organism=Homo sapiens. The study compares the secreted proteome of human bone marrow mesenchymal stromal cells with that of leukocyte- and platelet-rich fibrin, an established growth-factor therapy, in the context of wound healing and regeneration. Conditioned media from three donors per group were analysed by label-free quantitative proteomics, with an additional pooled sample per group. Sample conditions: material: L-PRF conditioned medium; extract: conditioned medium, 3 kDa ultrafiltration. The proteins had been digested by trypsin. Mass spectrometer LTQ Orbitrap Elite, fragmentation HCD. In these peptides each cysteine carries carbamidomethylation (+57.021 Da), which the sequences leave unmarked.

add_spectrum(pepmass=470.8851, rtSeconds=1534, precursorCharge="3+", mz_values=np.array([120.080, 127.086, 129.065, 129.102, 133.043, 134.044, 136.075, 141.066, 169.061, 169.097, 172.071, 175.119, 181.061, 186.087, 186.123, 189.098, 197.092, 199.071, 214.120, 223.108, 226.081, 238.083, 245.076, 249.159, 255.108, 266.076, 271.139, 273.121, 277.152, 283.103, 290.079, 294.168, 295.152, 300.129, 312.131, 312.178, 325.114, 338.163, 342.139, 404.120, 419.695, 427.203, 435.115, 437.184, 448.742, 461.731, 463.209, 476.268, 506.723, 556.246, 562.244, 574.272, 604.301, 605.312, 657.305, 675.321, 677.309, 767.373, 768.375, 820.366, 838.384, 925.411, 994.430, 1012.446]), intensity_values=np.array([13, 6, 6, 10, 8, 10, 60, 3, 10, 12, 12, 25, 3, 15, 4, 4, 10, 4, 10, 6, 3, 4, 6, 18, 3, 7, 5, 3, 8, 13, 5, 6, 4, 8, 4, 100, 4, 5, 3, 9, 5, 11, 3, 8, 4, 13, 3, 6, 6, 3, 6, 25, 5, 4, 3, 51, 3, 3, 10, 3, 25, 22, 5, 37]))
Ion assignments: y1 175.119, y2 312.178, y3 427.203, y4 574.272, y5 675.321, y5^2 338.163, y6 838.384, y6^2 419.695, y7 925.411, y7^2 463.209, y8 1012.446, y8^2 506.723, b2 214.120, b3 271.139, y2-18 294.168, y2-17 295.152, y5-18 657.305, y6-18 820.366, y8-18 994.430, y9-17^2 562.244, b2-17 197.092, a2 186.123, internal NG 172.071, internal GQ 186.087, internal GQS-18 255.108, internal GQS 273.121, internal NGQ 300.129, F immonium 120.080, Y immonium 136.075
Peptide: VNGQSSYTFDHR
ID confidence: 99%
Other possibilities: -
Molecular formula: C60H87N19O21
Theoretical neutral mass: 1409.6324 Da
Share of listed intensity explained: 68%
Bonds covered: 10 of 11
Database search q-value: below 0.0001
Protein: Galectin-10 (CLC, Q05315)
Residues: 104-115
Species: Homo sapiens
Measured neutral mass: 1409.633 Da
Cleavage: one end was not made by the enzyme
Order not fixed by the main ion series: V1-N2